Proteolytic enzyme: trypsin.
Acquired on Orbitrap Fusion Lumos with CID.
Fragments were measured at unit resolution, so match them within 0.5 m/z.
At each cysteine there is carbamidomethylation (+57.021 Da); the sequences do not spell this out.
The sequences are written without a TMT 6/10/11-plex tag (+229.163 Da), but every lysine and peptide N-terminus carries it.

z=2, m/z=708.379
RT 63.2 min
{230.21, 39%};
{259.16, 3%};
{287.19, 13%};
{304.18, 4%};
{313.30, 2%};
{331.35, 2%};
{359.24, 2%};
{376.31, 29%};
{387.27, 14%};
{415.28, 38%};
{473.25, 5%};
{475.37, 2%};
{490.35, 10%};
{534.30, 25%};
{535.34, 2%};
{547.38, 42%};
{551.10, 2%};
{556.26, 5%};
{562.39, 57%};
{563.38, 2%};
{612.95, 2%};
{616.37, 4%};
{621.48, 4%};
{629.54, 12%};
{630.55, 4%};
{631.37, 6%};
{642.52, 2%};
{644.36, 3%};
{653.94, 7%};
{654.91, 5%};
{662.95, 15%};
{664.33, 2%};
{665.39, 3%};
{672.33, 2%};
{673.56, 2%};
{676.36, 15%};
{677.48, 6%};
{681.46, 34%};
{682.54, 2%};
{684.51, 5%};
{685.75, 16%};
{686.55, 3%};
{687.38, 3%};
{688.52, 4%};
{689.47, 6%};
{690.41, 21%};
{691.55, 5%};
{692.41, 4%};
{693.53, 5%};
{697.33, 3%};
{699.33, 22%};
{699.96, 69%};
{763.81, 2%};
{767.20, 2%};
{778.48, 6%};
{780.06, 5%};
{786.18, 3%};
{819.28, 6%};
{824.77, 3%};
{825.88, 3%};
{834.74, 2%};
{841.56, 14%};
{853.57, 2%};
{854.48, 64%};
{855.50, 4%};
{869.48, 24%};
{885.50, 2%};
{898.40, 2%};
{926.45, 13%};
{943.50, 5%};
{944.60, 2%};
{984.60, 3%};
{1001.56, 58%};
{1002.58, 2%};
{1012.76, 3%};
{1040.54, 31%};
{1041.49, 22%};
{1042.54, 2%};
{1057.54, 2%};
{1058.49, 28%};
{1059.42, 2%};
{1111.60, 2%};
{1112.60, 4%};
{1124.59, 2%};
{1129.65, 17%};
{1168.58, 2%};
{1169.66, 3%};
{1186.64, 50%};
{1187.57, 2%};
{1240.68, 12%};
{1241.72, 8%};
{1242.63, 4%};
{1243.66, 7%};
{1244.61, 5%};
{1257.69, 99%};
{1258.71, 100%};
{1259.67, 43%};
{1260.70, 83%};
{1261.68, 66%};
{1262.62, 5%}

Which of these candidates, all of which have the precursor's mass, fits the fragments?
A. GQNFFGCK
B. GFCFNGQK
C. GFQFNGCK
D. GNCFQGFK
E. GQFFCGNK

E. Matched b and y ions by option: 7 for A, 5 for B, 6 for C, 5 for D and 12 for E.

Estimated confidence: 0.99
Assigned peaks:
259.16: a1
287.19: b1
376.31: y1
387.27: a2
415.28: b2
490.35: y2
534.30: a3
547.38: y3
562.39: b3
563.38: b3+i
690.41: y4-NH3
699.33: precursor-H2O^2
841.56: a5
854.48: y5
855.50: y5+i
869.48: b5
926.45: b6
984.60: y6-NH3
1001.56: y6
1002.58: y6+i
1040.54: b7
1041.49: b7+i
1111.60: y7-H2O
1112.60: y7-NH3
1129.65: y7